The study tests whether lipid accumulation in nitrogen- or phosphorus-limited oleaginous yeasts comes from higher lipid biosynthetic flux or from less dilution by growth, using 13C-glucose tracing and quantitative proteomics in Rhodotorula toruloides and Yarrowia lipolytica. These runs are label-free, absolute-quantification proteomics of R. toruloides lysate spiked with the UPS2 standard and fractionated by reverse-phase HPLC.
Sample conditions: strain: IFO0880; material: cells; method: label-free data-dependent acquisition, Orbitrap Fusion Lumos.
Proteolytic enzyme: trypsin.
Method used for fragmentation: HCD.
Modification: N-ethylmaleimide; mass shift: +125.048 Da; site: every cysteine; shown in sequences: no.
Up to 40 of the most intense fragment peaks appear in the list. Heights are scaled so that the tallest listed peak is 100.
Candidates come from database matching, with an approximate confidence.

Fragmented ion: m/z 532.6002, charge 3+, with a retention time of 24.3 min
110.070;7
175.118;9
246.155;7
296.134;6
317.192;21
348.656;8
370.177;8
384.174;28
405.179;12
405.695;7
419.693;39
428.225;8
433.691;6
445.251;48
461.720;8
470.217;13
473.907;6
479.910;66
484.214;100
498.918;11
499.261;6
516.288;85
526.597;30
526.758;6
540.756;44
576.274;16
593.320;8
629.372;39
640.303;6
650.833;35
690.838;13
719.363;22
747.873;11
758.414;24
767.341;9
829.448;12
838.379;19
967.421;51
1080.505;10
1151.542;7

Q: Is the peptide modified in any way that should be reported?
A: None.

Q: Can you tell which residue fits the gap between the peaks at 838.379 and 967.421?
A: The two peaks differ by 129.042; this matches glutamate (E), residue mass 129.043.

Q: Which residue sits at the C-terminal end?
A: Arginine, written R.

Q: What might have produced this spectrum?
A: TGHDREAAELAQAAR, firm, 99%

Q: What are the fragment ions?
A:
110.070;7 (imm. H)
175.118;9 (y1)
246.155;7 (y2)
296.134;6 (b3)
317.192;21 (y3)
348.656;8 (b6^2)
370.177;8 (?)
384.174;28 (b7^2)
405.179;12 (?)
405.695;7 (?)
419.693;39 (b8^2)
428.225;8 (y4-NH3)
433.691;6 (?)
445.251;48 (y4)
461.720;8 (?)
470.217;13 (?)
473.907;6 (?)
479.910;66 (y13^3)
484.214;100 (b9^2)
498.918;11 (y14^3)
499.261;6 (y5-NH3)
516.288;85 (y5)
526.597;30 (parent-H2O^3)
526.758;6 (?)
540.756;44 (b10^2)
576.274;16 (b11^2)
593.320;8 (y11^2)
629.372;39 (y6)
640.303;6 (b12^2)
650.833;35 (y12^2)
690.838;13 (?)
719.363;22 (y13^2)
747.873;11 (y14^2)
758.414;24 (y7)
767.341;9 (b7)
829.448;12 (y8)
838.379;19 (b8)
967.421;51 (b9)
1080.505;10 (b10)
1151.542;7 (b11)